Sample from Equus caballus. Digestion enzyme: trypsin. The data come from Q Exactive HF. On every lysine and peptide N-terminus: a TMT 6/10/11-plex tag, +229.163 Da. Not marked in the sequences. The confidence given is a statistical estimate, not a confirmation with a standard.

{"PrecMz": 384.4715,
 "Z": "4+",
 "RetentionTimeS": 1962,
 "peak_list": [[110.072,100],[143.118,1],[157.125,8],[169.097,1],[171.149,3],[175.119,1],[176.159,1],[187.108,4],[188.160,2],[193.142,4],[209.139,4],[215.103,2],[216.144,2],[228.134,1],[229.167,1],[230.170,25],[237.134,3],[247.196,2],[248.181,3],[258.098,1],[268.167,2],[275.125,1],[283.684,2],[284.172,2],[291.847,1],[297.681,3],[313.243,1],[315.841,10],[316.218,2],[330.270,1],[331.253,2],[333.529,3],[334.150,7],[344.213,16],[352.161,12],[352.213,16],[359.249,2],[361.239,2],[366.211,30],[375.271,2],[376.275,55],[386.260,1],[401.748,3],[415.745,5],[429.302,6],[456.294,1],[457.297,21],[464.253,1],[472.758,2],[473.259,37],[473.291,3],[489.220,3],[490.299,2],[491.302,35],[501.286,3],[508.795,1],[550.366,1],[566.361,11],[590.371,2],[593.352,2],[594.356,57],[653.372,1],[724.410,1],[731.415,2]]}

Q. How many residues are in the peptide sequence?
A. It has 9 residues.

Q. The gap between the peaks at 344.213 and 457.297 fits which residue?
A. Gap 113.084: leucine or isoleucine (L/I), residue mass 113.084.

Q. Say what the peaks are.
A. y_1 = 376.28, y_2 = 491.30, y_3 = 590.37, b_1 = 344.21, b_2 = 457.30, b_3 = 594.36, b_3^2+ = 297.68, b_4 = 731.42, b_4^2+ = 366.21, b_5^2+ = 415.75, b_6^2+ = 473.26, b_6^3+ = 315.84, y_1-17 = 359.25, y_2-18 = 473.29, b_6-18^2+ = 464.25, a_1 = 316.22, a_2 = 429.30, a_3 = 566.36, int VD-28 = 187.11, int HV-28 = 209.14, int VD = 215.10, int HV = 237.13, int HH = 275.13, int HVD = 352.16, int HHVD = 489.22, imm(H) = 110.07, cleaved tag = 230.17

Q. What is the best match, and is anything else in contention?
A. NLHHVDVDK, probability 0.99

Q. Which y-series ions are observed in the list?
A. y1, y2 and y3.

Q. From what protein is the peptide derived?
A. Titin (TTN, A0A5F5PKC5), residues 18305 to 18313.

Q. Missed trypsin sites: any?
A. No, none.